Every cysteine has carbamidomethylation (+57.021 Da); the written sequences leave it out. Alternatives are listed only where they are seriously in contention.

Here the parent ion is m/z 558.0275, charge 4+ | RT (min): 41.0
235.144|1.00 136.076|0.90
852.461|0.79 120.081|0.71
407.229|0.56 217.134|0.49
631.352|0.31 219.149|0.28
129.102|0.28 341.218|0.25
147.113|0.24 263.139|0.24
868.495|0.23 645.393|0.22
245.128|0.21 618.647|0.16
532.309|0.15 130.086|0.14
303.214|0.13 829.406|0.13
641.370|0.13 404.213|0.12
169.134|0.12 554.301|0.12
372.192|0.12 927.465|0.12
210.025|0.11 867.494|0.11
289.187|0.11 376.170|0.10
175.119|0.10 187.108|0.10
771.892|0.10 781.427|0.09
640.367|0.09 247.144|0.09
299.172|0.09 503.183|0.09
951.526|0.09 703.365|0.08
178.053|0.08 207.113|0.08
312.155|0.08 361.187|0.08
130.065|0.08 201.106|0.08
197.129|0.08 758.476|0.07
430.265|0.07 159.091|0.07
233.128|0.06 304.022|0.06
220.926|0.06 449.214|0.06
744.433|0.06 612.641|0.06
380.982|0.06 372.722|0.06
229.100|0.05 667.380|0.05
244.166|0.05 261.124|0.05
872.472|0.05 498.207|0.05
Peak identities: 120.081 imm F, 129.102 y1-H2O, 130.086 y1-NH3, 147.113 y1, 201.106 a2, 229.100 b2, 289.187 y3, 312.155 internal-PVN(deam), 376.170 b3, 404.213 y4, 430.265 y8^2, 449.214 internal-PVN(deam)H, 532.309 y5, 618.647 y18^3, 645.393 y6, 703.365 y14^2, 758.476 y7, 771.892 y15^2, 829.406 y16^2, 927.465 y18^2
Match: MPFPVN(deam)HGASSEDTLLKDAAK
Match confidence: confident
Modifications: deamidation on N6; Chemical formula: C97H153N25O33S; Precursor mass error: +1.1 ppm; Share of listed intensity explained: 28%; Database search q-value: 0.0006; Protein: Ubiquitin carboxyl-terminal hydrolase isozyme L1 (UCHL1, P09936); Location: 179-199; Order not shown by the fragments: M1-P2, P4-V5, G8-D13

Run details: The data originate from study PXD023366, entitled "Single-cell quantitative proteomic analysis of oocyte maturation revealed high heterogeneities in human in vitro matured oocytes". The biological material was derived from Homo sapiens. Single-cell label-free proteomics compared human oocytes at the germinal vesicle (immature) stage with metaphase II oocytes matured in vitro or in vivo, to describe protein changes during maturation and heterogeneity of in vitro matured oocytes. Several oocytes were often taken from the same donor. Protease for the digest: trypsin. Acquisition: HCD on Q Exactive HF.